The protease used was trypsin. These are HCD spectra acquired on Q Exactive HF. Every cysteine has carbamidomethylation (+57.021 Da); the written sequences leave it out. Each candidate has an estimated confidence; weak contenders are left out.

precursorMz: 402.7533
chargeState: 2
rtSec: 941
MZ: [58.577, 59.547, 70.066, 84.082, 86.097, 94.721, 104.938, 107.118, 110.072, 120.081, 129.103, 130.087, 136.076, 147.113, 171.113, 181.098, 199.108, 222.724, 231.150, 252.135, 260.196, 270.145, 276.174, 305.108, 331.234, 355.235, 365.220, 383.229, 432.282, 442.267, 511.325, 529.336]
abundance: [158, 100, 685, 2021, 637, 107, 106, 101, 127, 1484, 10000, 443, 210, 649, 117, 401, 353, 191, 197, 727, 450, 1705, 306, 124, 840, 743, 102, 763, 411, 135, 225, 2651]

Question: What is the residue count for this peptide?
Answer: Residues: 7.

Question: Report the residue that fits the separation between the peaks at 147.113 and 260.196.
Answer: A residue mass of 113.084, that of leucine or isoleucine (L/I), matches the observed gap of 113.083.

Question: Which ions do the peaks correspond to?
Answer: y1-H2O 129.103, y5 529.336, Imm-K-NH3 84.082, int PTA 270.145, Imm-F 120.081, y3 331.234, int PTAL 383.229, int PTA-H2O 252.135, Imm-P 70.066, y1 147.113, Imm-L/I 86.097, y2 260.196, y1-NH3 130.087, y4 432.282, b2 276.174, y5-H2O 511.325

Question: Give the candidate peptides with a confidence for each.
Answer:
#1 FKPTALK, probability 0.99